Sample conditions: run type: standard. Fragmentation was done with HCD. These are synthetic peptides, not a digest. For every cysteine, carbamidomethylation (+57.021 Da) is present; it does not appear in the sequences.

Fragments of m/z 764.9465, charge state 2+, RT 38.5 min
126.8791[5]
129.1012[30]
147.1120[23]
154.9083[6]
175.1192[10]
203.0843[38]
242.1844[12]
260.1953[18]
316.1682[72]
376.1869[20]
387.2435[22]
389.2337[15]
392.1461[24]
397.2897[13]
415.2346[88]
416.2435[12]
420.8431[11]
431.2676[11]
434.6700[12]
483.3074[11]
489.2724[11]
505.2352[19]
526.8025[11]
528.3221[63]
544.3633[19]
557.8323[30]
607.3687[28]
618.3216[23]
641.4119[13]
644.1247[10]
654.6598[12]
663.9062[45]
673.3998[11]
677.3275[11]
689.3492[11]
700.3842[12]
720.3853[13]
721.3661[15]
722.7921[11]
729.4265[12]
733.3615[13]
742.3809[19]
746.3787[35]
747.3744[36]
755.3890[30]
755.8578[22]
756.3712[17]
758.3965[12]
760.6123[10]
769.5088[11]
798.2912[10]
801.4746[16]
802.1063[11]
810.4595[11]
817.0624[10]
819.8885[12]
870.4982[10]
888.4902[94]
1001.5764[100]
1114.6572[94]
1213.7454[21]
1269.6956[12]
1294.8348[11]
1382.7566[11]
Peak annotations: 1001.58 -> y8 | 1114.66 -> y9 | 888.49 -> y7 | 415.23 -> b4 | 316.17 -> b3 | 528.32 -> b5 | 663.91 -> y11++ | 203.08 -> b2 | 557.83 -> y9++ | 129.10 -> y1-H2O | 607.37 -> y10++ | 147.11 -> y1 | 387.24 -> a4 | 1213.75 -> y10 | 544.36 -> y4 | 260.20 -> y2 | 641.41 -> b6 | 242.18 -> y2-H2O | 729.43 -> y12++ | 1269.70 -> b11 | 1382.76 -> b12 | 673.40 -> y5
First choice: AMLVIISQEQRLK, 99%
Modifications: none; Molecular formula: C67H121N19O19S; Residues whose order the peaks leave open: S7-Q8, Q10-R11